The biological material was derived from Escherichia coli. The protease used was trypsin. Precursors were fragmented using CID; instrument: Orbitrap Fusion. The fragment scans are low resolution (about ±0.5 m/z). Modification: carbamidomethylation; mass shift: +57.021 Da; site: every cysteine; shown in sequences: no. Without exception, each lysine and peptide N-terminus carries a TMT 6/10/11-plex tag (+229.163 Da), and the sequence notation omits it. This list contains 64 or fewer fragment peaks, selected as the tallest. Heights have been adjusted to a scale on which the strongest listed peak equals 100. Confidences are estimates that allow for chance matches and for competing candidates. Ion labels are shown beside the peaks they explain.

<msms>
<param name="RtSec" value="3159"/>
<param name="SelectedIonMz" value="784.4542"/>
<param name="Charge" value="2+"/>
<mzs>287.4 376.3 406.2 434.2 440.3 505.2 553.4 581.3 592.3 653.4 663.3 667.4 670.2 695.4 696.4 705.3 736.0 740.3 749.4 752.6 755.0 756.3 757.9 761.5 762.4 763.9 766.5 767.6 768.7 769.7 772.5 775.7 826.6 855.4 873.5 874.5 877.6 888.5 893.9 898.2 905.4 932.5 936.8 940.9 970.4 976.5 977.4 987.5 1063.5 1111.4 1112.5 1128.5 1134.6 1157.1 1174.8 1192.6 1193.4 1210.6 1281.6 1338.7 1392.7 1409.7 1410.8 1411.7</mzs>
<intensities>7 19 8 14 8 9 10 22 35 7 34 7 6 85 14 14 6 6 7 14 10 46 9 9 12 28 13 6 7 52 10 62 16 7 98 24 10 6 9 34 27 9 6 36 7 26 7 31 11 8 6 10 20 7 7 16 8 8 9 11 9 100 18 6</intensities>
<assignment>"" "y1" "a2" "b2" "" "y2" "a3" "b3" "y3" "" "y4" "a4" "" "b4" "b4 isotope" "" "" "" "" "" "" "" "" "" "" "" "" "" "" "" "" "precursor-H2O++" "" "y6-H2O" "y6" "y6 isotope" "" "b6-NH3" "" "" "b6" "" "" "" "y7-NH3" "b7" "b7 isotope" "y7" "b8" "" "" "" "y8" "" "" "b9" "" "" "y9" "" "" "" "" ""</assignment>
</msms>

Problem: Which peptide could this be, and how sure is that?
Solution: GFFNPIASEK
Probability correct: 0.99

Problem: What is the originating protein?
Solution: Small ribosomal subunit protein bS16 (rpsP, P0A7T5), residues 37 to 46.

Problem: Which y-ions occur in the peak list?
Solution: y1, y2, y3, y4, y6, y7, y8 and y9.